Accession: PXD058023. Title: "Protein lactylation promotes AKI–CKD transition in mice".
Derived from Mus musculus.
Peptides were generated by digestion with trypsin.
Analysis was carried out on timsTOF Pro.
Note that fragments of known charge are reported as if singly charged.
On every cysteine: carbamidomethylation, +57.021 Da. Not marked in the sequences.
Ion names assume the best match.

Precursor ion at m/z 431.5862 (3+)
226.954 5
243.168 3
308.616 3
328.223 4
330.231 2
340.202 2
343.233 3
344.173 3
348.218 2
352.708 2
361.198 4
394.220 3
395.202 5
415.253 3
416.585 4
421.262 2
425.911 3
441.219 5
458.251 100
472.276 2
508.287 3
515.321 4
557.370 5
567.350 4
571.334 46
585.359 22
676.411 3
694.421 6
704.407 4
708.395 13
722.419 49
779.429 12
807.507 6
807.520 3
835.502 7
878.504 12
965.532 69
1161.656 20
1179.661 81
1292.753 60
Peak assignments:
328.223 → b2
344.173 → y2-NH3
352.708 → b6-H2O 2+
361.198 → y2
395.202 → int. SVAH
415.253 → b3
425.911 → precursor-NH3 3+
441.219 → y3-NH3
458.251 → y3
472.276 → int. K(hib)SVA
567.350 → b5-H2O
571.334 → y4
585.359 → b5
694.421 → a6
704.407 → b6-H2O
708.395 → y5
722.419 → b6
779.429 → y6
807.507 → a7
835.502 → b7
878.504 → y7
965.532 → y8
1161.656 → y9-H2O
1179.661 → y9
1292.753 → precursor
Possible identities:
1) LK(hib)SVAHLPWR: 0.25
Measured neutral mass: 1291.737 Da